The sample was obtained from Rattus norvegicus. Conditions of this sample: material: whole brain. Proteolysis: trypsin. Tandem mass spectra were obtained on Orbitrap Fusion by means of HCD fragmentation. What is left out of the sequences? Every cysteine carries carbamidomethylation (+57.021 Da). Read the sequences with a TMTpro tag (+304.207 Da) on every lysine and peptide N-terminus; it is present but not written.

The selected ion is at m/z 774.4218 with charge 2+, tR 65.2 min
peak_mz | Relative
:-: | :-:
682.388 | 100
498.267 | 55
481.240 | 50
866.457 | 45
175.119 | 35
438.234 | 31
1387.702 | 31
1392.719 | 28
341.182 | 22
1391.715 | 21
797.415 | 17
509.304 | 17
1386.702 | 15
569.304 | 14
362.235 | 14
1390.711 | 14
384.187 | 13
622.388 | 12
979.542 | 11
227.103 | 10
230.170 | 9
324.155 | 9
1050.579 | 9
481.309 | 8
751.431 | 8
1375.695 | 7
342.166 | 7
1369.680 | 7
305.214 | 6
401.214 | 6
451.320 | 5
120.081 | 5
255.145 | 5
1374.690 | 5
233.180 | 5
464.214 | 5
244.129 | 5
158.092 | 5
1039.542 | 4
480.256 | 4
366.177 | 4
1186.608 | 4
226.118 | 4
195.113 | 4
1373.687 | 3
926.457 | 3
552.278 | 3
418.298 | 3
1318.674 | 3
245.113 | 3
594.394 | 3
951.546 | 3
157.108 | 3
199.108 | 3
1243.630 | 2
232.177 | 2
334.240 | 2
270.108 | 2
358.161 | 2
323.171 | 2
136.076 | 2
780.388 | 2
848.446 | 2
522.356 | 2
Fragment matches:
120.081 → immonium F
157.108 → y1-H2O
158.092 → y1-NH3
175.119 → y1
195.113 → internal PP
199.108 → internal PE-CO
227.103 → internal PE
305.214 → whole tag
324.155 → internal PPE
334.240 → a1
358.161 → internal LED
362.235 → b1
384.187 → y3-NH3
401.214 → y3
480.256 → y4-H2O
481.240 → y4-NH3
481.309 → a2
498.267 → y4
509.304 → b2
552.278 → y5-NH3
569.304 → y5
594.394 → a3
622.388 → b3
682.388 → y6
751.431 → b4
780.388 → y7-NH3
797.415 → y7
848.446 → b5-H2O
866.457 → b5
926.457 → y8
951.546 → a6
979.542 → b6
1039.542 → y9
1050.579 → b7
1186.608 → y10
Interpretation: GFLEDLAPPER 99%
PTMs: only the fixed ones
Molecular formula: C64[13C]7H111N15[15N]2O21
Precursor error: -1.6 ppm
Backbone bonds with an ion: 9 of 10
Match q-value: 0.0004
Source protein: Nuclear pore complex protein Nup98-Nup96 (Nup98, P49793)
Species: Rattus norvegicus
Order taken from the database: P9-E10